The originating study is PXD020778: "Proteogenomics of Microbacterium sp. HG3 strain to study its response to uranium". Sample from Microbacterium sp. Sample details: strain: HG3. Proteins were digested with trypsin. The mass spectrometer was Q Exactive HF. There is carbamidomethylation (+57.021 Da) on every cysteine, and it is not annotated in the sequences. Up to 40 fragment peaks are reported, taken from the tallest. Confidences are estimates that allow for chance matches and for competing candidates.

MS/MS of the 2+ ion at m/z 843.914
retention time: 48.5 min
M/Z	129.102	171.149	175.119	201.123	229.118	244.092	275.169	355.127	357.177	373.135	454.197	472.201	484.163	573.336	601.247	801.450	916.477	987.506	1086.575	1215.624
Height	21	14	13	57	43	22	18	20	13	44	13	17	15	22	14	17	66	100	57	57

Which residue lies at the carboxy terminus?
Lysine, K.

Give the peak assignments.
y2 +QK 275.17 | y5 +AQV 573.34 | y7 +VE 801.45 | y8 +D 916.48 | y9 +A 987.51 | y10 +V 1086.58 | y11 +E 1215.62 | b2 +VE 229.12 | b5 +DGA 472.20 | b6 +E 601.25 | y1-H2O 129.10 | b5-H2O 454.20 | a2 201.12 | internal DGA 244.09 | internal GAEV 357.18 | internal EDGA 373.14

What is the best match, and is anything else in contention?
VEDGAEVADVEAQVQK (0.99)

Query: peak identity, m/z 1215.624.
m/z 1215.624 corresponds to y11, i.e. the last 11 residues (EVADVEAQVQK), charge 1+.

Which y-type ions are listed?
y2, y5, y7, y8, y9, y10 and y11.

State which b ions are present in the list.
b2, b5 and b6.